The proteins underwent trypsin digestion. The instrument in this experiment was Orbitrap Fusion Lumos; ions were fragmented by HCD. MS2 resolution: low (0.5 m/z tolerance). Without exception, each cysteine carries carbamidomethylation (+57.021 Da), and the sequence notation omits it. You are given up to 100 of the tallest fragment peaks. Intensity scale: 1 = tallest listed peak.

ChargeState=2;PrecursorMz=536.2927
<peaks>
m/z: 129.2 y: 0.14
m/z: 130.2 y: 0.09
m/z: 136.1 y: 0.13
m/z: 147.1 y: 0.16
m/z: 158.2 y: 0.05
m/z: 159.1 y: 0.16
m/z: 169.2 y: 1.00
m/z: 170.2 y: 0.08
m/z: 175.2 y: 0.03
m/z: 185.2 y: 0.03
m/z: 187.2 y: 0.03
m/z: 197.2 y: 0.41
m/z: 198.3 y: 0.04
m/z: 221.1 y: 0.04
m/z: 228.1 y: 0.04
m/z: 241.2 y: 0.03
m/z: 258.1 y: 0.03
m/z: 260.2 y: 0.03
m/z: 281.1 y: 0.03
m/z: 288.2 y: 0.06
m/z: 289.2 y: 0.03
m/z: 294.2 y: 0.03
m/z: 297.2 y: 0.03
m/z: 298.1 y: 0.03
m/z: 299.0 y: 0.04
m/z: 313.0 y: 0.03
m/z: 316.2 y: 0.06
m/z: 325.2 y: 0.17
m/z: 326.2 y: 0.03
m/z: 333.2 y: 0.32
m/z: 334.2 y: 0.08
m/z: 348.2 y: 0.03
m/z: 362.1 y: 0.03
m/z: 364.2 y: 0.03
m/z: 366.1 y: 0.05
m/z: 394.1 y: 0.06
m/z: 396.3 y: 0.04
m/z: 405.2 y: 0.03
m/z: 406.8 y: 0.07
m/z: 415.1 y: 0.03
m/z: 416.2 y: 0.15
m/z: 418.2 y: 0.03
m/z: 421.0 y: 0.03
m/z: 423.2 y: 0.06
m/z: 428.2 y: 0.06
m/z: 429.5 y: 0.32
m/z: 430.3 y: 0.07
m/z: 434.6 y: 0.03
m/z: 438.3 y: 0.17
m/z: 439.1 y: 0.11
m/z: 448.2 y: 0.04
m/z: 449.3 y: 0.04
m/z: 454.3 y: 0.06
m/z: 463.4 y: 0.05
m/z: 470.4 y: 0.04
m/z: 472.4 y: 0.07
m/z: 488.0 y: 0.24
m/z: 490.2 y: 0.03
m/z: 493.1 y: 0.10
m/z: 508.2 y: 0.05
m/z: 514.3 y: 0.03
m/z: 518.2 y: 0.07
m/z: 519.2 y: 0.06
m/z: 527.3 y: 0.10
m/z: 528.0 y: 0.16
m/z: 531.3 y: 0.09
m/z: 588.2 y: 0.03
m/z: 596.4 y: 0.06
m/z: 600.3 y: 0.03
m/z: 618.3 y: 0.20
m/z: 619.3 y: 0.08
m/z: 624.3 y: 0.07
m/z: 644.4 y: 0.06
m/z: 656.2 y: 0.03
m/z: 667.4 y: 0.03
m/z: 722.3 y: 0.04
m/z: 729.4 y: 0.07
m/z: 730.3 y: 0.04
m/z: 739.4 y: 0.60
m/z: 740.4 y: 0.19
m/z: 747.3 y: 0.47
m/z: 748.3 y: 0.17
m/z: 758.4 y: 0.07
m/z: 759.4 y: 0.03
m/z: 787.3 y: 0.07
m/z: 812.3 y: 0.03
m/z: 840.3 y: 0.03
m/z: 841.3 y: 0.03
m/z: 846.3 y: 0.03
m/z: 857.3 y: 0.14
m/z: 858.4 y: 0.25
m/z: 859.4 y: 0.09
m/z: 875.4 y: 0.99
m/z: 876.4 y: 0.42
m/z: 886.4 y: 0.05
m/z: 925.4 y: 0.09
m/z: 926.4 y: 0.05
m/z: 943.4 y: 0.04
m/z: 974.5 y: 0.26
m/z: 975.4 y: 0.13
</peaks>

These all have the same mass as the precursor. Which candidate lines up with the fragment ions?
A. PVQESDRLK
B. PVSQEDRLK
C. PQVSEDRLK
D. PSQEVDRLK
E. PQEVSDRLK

Answer: A
Matched b and y ions by option: 18 for A, 14 for B, 14 for C, 15 for D and 14 for E.

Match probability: 0.99
Fragment ions: y1 147.1, a2 169.2, b2 197.2, y2 260.2, a3 297.2, b3 325.2, y3 416.2, y7^2 438.3, b4 454.3, y8^2 488.0, precursor-18^2 527.3, y4 531.3, y5-18 600.3, y5 618.3, y5 iso1 619.3, b6 656.2, y6-18 729.4, y6 747.3, y6 iso1 748.3, b7 812.3, y7-18 857.3, y7-17 858.4, y7-17 iso1 859.4, y7 875.4, y7 iso1 876.4, b8 925.4, b8 iso1 926.4, y8 974.5, y8 iso1 975.4